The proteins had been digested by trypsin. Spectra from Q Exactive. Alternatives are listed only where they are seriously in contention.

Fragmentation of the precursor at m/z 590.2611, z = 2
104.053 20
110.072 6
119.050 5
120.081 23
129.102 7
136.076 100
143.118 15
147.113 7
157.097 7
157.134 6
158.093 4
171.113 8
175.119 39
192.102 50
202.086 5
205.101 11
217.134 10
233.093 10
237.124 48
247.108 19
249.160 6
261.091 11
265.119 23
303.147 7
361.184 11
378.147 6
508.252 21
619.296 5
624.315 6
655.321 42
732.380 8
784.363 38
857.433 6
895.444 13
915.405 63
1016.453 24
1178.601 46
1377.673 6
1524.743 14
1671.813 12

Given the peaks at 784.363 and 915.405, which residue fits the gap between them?
Observed difference: 131.042. Matching residue: methionine (M). Residue mass: 131.040.

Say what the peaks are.
m/z 104.053: Imm-M
m/z 120.081: Imm-F
m/z 136.076: Imm-Y
m/z 158.093: y1-NH3
m/z 175.119: y1
m/z 237.124: a2
m/z 247.108: b2-H2O
m/z 261.091: internal ME
m/z 265.119: b2
m/z 361.184: y3
m/z 378.147: b3-H2O
m/z 508.252: y4
m/z 655.321: y5
m/z 784.363: y6
m/z 915.405: y7
m/z 1016.453: y8

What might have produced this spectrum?
YTMEFFADR
ID confidence: 99%
Also possible: none in contention

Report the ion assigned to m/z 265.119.
Peak m/z 265.119 -> b2: the first 2 residues (YT), charge 1+.

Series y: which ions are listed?
y1, y3, y4, y5, y6, y7 and y8.

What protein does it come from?
Threonylcarbamoyladenosine tRNA methylthiotransferase MtaB (mtaB, P54462), residues 275 to 283.